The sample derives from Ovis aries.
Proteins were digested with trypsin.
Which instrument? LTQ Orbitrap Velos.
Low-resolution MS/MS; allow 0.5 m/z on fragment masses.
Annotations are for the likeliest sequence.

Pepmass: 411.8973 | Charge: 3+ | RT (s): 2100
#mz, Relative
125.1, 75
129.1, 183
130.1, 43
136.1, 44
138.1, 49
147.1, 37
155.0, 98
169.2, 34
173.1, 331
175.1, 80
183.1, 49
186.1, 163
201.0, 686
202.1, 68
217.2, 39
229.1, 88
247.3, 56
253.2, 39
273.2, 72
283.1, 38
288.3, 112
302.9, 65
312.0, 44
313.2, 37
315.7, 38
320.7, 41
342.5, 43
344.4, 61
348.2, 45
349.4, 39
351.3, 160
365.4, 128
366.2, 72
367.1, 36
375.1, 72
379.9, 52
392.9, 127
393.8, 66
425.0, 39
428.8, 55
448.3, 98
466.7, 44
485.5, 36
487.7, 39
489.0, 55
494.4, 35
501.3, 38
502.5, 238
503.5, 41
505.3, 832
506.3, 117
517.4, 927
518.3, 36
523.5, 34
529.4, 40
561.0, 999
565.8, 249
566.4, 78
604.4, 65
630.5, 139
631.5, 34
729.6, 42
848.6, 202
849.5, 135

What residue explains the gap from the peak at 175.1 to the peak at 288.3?
The residue matching the gap of 113.2 is leucine or isoleucine (L/I), residue mass 113.1.

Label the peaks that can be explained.
561.0,y10^2+
517.4,y9^2+
505.3,y4
201.0,b2
173.1,a2
848.6,y7
630.5,b6
849.5,y7 M+1
365.4,b7^2+
506.3,y4 M+1
288.3,y2
448.3,y3
175.1,y1
604.4,y5
302.9,y5^2+
489.0,y8^2+
729.6,b7
425.0,y7^2+
315.7,b6^2+
631.5,b6 M+1

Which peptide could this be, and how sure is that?
LSGKPFVGC(+57.02)LR (confident, 99%)